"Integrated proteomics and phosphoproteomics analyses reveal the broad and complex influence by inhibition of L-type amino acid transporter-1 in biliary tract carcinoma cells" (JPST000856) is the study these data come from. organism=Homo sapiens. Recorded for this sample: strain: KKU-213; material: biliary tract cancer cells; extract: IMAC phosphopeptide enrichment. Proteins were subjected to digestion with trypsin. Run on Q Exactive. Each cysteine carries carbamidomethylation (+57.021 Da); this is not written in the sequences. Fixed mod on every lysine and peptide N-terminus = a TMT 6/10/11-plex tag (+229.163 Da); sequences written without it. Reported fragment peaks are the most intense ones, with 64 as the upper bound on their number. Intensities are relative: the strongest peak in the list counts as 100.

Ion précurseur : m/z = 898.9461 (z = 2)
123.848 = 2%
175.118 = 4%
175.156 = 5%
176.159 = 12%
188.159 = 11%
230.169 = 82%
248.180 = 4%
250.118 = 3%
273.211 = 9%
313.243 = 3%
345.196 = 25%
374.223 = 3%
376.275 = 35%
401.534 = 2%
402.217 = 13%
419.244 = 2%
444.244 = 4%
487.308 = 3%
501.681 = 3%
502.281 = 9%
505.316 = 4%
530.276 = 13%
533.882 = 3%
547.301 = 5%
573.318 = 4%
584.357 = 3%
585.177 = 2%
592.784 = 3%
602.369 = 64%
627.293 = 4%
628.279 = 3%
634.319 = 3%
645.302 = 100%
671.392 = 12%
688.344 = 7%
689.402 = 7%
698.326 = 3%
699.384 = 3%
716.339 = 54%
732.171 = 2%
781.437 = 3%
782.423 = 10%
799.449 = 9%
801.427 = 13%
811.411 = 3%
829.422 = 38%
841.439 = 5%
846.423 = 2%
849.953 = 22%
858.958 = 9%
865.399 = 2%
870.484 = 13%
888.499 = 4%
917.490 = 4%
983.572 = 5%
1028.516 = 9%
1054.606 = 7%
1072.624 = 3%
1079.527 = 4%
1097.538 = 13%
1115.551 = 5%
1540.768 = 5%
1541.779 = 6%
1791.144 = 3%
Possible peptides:
* DGQDAIAQS(+79.97)PEK [very high, 99%]
Chemical formula: C67[13C]8H124N17[15N]2O29P; Calculated mass: 1795.8759 Da; Matched intensity: 77%; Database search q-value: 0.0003; Taxon: Homo sapiens; Order taken from the database: A7-Q8
Explained peaks:
mz,ion
645.302,b4
230.169,whole tag
602.369,y3
716.339,b5
829.422,b6
376.275,y1
345.196,b1
849.953,precursor-H3PO4++
530.276,b3
1097.538,b9-H3PO4
402.217,b2
870.484,y6-H3PO4
801.427,a6
671.392,y4-H3PO4
1028.516,b8
502.281,a3
799.449,y5-H3PO4
688.344,a5
1054.606,y8-H3PO4
983.572,y7-H3PO4
505.316,y2
627.293,b4-H2O
811.411,b6-H2O
374.223,a2
584.357,y3-H2O
487.308,y2-H2O
628.279,b4-NH3